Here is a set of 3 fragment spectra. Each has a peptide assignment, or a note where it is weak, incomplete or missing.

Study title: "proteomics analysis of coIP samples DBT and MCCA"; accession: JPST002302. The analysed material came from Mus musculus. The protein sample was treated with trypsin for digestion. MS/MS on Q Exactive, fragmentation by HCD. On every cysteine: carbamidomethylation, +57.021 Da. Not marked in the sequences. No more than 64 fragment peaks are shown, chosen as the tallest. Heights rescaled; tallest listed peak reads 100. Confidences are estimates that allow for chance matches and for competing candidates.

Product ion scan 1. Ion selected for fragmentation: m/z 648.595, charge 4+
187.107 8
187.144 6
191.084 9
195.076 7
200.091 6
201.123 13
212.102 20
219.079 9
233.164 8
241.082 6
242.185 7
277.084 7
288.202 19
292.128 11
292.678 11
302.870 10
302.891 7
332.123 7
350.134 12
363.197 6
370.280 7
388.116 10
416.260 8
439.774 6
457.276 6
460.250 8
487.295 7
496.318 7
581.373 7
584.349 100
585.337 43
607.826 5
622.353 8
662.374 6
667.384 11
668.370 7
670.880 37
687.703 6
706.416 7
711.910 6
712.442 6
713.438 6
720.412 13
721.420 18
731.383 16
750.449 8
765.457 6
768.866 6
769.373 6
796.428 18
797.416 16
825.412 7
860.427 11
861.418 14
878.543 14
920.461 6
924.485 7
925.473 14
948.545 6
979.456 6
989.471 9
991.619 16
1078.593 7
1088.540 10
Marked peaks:
- 201.123: internal SL
- 212.102: internal PN
- 242.185: b2
- 277.084: internal EM[+15.9949]
- 288.202: y2
- 292.128: internal YQ
- 292.678: y5(2+)
- 332.123: internal FSD-H2O
- 350.134: internal FSD
- 370.280: b3
- 416.260: y3
- 439.774: b8(2+)
- 487.295: y4
- 496.318: b9(2+)
- 581.373: b5
- 584.349: y5
- 622.353: internal PNPSLL
- 667.384: y6-CH4SO
- 670.880: b12(2+)
- 720.412: b13(2+)
- 731.383: y6
- 765.457: b7
- 796.428: y7-CH4SO
- 860.427: y7
- 878.543: b8
- 924.485: y8-CH4SO
- 991.619: b9
Suggested sequence: KLKPNPSLLFSDVYQEM[+15.9949]PAQLR with an M+1 precursor
Certainty: low, 60%
Not ruled out: KLKPNPSLLFSDVYQ[+0.9840]EM[+15.9949]PAQLR (very low, 30%)

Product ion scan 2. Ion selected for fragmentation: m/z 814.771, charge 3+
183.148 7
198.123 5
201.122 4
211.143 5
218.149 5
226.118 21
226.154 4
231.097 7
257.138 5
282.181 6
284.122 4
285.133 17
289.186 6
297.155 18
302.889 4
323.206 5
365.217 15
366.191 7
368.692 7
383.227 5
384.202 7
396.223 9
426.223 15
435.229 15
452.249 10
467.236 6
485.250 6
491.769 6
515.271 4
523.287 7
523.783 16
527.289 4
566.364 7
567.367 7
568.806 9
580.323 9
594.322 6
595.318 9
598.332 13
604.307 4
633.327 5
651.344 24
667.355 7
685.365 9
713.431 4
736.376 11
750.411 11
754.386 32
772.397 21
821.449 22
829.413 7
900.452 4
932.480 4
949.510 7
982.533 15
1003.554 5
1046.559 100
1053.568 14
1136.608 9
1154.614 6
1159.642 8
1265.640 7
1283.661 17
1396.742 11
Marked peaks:
- 183.148: internal PL-CO
- 198.123: internal PQ-CO
- 201.122: y2-NH3
- 211.143: internal PL
- 218.149: y2
- 226.118: internal PQ
- 231.097: internal TQ[+0.9840]
- 257.138: a2
- 282.181: internal PLA
- 285.133: b2
- 289.186: y3
- 297.155: internal PQA
- 366.191: b3-H2O
- 383.227: internal PLAT
- 384.202: b3
- 396.223: internal PQAV
- 426.223: b8-H2O(2+)
- 435.229: b8(2+)
- 452.249: y4
- 467.236: b4-H2O
- 485.250: b4
- 491.769: b9(2+)
- 515.271: y11-NH3(2+)
- 523.287: y5
- 523.783: y11(2+)
- 527.289: b10(2+)
- 568.806: b11-H2O(2+)
- 580.323: y12(2+)
- 594.322: y6
- 598.332: b5
- 633.327: b12-H2O(2+)
- 651.344: y7
- 667.355: b6-H2O
- 685.365: b6
- 750.411: y8
- 754.386: b7-H2O
- 772.397: b7
- 821.449: y9
- 932.480: y10-NH3
- 949.510: y10
- 982.533: b9
- 1046.559: y11
- 1053.568: b10
- 1136.608: b11-H2O
- 1154.614: b11
- 1159.642: y12
- 1265.640: b12-H2O
- 1283.661: b12
- 1396.742: b13
Suggested sequence: HFVTISSPLATQ[+0.9840]IPQAVGAAYAAK
Certainty: high, 99%

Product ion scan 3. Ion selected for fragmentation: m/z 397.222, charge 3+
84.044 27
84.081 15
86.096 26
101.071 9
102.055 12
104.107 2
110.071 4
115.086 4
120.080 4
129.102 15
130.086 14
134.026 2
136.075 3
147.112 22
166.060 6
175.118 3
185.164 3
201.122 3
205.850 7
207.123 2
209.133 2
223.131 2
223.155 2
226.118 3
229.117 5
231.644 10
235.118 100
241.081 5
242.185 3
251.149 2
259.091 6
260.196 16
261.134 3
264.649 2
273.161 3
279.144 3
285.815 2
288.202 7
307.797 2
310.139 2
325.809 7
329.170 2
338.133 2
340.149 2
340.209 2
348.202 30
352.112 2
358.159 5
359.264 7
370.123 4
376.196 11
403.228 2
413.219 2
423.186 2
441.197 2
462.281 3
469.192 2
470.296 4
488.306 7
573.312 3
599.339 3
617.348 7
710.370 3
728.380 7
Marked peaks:
- 84.044: immonium E-H2O
- 84.081: immonium K-NH3
- 86.096: immonium L/I
- 101.071: immonium Q
- 102.055: immonium E
- 110.071: immonium H
- 129.102: y1-H2O
- 130.086: y1-NH3
- 147.112: y1
- 201.122: internal EV-CO
- 207.123: a2
- 223.131: b4(2+)
- 223.155: internal HL-CO
- 226.118: internal PQ
- 229.117: internal EV
- 235.118: b2
- 241.081: internal EE-H2O
- 242.185: y2-H2O
- 251.149: internal HL
- 259.091: internal EE
- 260.196: y2
- 340.149: internal EEV-H2O
- 348.202: b3
- 358.159: internal EEV
- 359.264: y3
- 413.219: y7-NH3(2+)
- 470.296: y4-H2O
- 488.306: y4
- 573.312: b5
- 599.339: y5-H2O
- 617.348: y5
- 728.380: y6-NH3
Suggested sequence: PHLPQEEVLK
Certainty: high, 99%